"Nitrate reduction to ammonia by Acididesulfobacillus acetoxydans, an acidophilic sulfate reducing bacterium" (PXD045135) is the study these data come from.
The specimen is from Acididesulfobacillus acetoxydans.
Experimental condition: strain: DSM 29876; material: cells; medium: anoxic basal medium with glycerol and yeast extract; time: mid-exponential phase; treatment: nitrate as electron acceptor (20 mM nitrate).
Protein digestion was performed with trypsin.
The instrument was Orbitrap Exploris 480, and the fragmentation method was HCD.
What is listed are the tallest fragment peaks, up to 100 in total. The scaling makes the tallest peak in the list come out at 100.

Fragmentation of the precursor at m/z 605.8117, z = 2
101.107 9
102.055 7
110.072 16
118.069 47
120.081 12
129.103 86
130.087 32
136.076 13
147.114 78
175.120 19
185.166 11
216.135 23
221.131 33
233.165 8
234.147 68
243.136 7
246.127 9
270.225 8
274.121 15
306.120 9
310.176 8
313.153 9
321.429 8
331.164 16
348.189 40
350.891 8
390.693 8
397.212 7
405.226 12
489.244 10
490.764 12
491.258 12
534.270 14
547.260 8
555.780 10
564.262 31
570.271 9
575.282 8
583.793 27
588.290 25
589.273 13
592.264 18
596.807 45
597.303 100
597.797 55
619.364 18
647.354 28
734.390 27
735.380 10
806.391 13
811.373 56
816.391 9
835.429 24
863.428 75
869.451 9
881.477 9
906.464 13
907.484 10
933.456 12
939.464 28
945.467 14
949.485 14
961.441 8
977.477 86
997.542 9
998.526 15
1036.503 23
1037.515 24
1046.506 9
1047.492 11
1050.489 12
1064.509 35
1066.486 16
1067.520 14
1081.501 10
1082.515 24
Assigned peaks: imm(K) (101.107), imm(E) (102.055), imm(F) (120.081), y1-H2O (129.103), y1-NH3 (130.087), y1 (147.114), y2-H2O (216.135), a2 (221.131), y2 (234.147), int EI (243.136), y5-NH3++ (274.121), y3-NH3 (331.164), y3 (348.189), b3 (405.226), b8++ (489.244), b4 (534.270), y5 (564.262), p-H2O++ (596.807), p-NH3++ (597.303), b5 (647.354), b6 (734.390), y7 (806.391), a7 (835.429), b7 (863.428), y8-NH3 (945.467), b8 (977.477), b9-H2O (1046.506), b9-NH3 (1047.492), b9 (1064.509)
Putative peptide: TFREISENSK (confidence 0.99)
Elemental formula: C51H83N15O19
Matched intensity: 57%
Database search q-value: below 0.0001
Source protein: AMP-dependent synthetase/ligase (DEACI_2845, A0A8S0WGT2)
Protein's organism: Acididesulfobacillus acetoxydans
Observed mass: 1209.609 Da
Residues whose order the peaks leave open: T1-R3